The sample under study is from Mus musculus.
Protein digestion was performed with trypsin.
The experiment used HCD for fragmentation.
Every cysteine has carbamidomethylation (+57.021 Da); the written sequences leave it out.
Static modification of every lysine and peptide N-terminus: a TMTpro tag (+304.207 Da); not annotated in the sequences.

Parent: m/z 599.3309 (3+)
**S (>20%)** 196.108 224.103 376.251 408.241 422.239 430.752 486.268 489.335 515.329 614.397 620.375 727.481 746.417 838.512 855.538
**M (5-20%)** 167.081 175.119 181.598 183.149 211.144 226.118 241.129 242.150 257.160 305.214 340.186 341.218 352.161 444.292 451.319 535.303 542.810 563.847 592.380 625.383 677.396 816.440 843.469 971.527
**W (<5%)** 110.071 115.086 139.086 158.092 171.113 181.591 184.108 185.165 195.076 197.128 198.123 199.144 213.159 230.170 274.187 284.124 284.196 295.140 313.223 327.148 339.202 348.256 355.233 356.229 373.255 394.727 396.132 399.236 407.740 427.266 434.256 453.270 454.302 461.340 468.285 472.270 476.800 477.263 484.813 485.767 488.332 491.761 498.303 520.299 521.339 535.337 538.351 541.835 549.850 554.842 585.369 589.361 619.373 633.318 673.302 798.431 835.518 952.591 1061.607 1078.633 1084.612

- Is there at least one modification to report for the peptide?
  Yes. The peptide carries the following: phosphorylation on S5.

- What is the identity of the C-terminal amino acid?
  Residue: arginine (R).

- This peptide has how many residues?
  Residues: 14.

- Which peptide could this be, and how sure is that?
  ALMGS(ph)PQLVAAVVR
Confidence: 99%

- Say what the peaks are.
  158.09 -> y(1)-NH3, 171.11 -> VA internal, 175.12 -> y(1), 185.17 -> LV-CO internal, 198.12 -> PQ-CO internal, 199.14 -> VV internal, 213.16 -> LV internal, 226.12 -> PQ internal, 242.15 -> QL internal, 257.16 -> y(2)-NH3, 274.19 -> y(2), 284.20 -> LVA internal, 305.21 -> intact tag, 339.20 -> PQL internal, 341.22 -> QLV internal, 348.26 -> a(1), 355.23 -> LVAA internal, 356.23 -> y(3)-NH3, 373.26 -> y(3), 376.25 -> b(1), 427.27 -> y(4)-NH3, 444.29 -> y(4), 461.34 -> a(2), 468.29 -> y(9)-NH3++, 476.80 -> y(9)++, 489.34 -> b(2), 498.30 -> y(5)-NH3, 515.33 -> y(5), 592.38 -> a(3), 614.40 -> y(6), 620.38 -> b(3), 677.40 -> b(4), 727.48 -> y(7), 746.42 -> b(5)-H3PO4, 838.51 -> y(8)-NH3, 843.47 -> b(6)-H3PO4, 855.54 -> y(8), 952.59 -> y(9), 971.53 -> b(7)-H3PO4, 1078.63 -> y(11)-H3PO4, 1084.61 -> b(8)-H3PO4

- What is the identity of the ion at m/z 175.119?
  At m/z 175.119: y(1), corresponding to the last residue (R), charge 1+.